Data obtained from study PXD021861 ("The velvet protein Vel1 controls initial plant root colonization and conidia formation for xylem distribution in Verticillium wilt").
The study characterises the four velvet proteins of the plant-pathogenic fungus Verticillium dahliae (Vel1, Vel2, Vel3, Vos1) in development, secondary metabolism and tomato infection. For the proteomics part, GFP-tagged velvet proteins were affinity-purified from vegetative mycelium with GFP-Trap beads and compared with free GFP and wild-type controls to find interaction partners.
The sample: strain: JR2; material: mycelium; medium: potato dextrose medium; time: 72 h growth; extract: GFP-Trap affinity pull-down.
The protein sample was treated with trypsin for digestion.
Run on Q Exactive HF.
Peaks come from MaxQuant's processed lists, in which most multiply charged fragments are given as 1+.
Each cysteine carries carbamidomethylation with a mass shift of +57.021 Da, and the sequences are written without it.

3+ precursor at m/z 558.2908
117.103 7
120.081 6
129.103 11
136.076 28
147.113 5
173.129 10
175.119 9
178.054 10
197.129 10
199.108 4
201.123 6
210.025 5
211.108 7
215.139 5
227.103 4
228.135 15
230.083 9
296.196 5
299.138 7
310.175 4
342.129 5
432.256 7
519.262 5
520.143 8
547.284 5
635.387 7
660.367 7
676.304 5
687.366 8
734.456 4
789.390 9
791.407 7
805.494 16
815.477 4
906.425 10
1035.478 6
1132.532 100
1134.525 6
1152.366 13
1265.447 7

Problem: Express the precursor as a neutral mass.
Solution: Subtract 1.00728 from the m/z and multiply the result by 3: 1671.851 Da.

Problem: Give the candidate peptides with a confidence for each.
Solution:
* VQLTVPEDMLDKER (99%)

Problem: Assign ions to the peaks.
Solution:
TV-CO internal	173.129
y1	175.119
VP internal	197.129
PE-CO internal	199.108
TV internal	201.123
b2-NH3	211.108
LT internal	215.139
PE internal	227.103
b2	228.135
PED internal	342.129
y3	432.256
y4	547.284
y5	660.367
y6	791.407
y8	1035.478
y9	1132.532

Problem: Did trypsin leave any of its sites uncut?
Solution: Uncut after K12; total 1.

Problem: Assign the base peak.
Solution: The signal at m/z 1132.532 corresponds to y9, namely the last 9 residues (PEDMLDKER), charge 1+.

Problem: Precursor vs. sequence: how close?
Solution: The m/z calculates to 558.2907, so the error is +0.2 ppm.